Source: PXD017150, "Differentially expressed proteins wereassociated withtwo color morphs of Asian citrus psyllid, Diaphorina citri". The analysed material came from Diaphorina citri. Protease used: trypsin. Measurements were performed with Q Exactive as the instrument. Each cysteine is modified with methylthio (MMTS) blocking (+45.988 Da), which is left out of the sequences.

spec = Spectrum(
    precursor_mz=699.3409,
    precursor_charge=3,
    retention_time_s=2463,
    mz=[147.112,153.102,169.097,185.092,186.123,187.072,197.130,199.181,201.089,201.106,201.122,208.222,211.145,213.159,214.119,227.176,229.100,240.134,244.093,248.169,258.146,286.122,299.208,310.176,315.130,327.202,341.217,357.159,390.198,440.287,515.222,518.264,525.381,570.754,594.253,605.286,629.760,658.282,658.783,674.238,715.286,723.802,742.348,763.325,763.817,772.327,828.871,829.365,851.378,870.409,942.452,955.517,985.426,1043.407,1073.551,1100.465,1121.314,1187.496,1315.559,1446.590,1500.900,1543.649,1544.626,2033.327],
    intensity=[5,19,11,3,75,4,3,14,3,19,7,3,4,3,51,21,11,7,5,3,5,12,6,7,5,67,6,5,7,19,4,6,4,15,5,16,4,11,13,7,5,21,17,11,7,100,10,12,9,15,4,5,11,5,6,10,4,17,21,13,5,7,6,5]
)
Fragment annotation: 147.112 = y1 +K | 390.198 = y3 +NE | 518.264 = y4 +Q | 605.286 = y5 +S | 742.348 = y6 +H | 870.409 = y8 +GA | 985.426 = y9 +D | 1100.465 = y10 +D | 1187.496 = y11 +S | 594.253 = y11^2 | 629.760 = y12^2 +A | 1315.559 = y13 +G | 658.282 = y13^2 | 1446.590 = y14 +M | 723.802 = y14^2 | 1543.649 = y15 +P | 772.327 = y15^2 | 828.871 = y16^2 +L | 214.119 = b2 +NV | 327.202 = b3 +L | 440.287 = b4 +L | 258.146 = y2-H2O | 715.286 = y14-NH3^2 | 763.325 = y15-H2O^2 | 763.817 = y15-NH3^2 | 310.176 = b3-NH3 | 186.123 = a2 | 299.208 = a3 | 199.181 = int. LL-CO | 201.106 = int. PM-CO | 211.145 = int. LP | 213.159 = int. VL | 227.176 = int. LL | 229.100 = int. PM | 244.093 = int. NE | 286.122 = int. PMG | 357.159 = int. PMGA | 658.783 = y13^2 M+1 | 829.365 = y16^2 M+1
Peptide call: NVLLLPMGASDDGAHSQNEK - secure
Mods: none
Formula: C87H142N26O32S
Theoretical neutral mass: 2095.0004 Da
Explained intensity: 81%
Bond coverage: 16 of 19
Protein: LOW QUALITY PROTEIN: cytosolic non-specific dipeptidase-like (LOC103517370, A0A3Q0JA43)
Protein positions: 346-365
Protein's organism: Diaphorina citri
Neutral mass: 2095.001 Da
Order taken from the database: N1-V2, G13-A14, N18-E19